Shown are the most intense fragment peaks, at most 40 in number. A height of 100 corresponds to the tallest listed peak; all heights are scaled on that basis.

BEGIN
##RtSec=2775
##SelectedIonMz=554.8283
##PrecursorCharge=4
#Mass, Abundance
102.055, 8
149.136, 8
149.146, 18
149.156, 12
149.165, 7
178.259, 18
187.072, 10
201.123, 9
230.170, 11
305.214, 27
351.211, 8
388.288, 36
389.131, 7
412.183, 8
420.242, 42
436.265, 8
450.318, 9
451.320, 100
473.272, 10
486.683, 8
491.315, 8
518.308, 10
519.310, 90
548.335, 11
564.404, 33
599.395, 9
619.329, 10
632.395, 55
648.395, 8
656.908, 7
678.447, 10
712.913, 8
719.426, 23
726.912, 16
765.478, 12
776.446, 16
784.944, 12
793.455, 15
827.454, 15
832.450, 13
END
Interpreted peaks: no ion series assigned
Top candidate: no confident match
Measured neutral mass: 2215.284 Da

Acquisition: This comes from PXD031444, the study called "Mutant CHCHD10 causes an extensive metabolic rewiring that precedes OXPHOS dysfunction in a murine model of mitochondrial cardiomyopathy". The sample material stems from Mus musculus. Heart tissue was minced, homogenized and lysed in 9 M urea, 50 mM Tris pH 8 with phosphatase and protease inhibitors. LC-MS/MS was run on an Orbitrap Fusion Lumos. Proteins were cut into peptides with trypsin. Spectra were recorded on Orbitrap Fusion Lumos using HCD fragmentation.